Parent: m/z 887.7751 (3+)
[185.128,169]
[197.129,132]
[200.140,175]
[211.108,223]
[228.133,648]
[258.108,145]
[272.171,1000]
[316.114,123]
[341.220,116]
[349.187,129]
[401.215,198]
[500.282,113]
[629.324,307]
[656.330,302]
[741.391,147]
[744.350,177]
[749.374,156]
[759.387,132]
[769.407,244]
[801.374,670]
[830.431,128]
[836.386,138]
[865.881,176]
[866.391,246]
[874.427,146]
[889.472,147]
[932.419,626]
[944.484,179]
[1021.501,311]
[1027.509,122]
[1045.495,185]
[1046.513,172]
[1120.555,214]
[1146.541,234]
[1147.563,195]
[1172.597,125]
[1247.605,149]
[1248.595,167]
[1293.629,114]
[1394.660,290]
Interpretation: VQIEDAIAADQIFTTLMGDEVEPR
P(correct): 0.99
Matched intensity: 65%
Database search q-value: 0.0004
Observed mass: 2660.303 Da
Residues the ladder does not order: V1-Q2, E4-A6, A8-I12, P23-R24
Ions assigned: 185.13 = internal AI; 200.14 = a2; 211.11 = b2-NH3; 228.13 = b2; 258.11 = internal AAD; 272.17 = y2; 316.11 = internal EDA; 341.22 = b3; 401.22 = y3; 500.28 = y4; 629.32 = y5; 656.33 = b6; 744.35 = y6; 769.41 = b7; 801.37 = y7; 932.42 = y8; 1045.50 = y9; 1146.54 = y10; 1247.61 = y11; 1394.66 = y12

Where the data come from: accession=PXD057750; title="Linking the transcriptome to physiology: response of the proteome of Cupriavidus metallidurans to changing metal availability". Source organism: Cupriavidus metallidurans CH34. Sample conditions: medium: Tris-buffered mineral salt medium with sodium gluconate. Digestion of the proteins employed trypsin. Peptides were fragmented with HCD and the spectra were recorded on Orbitrap Exploris 480.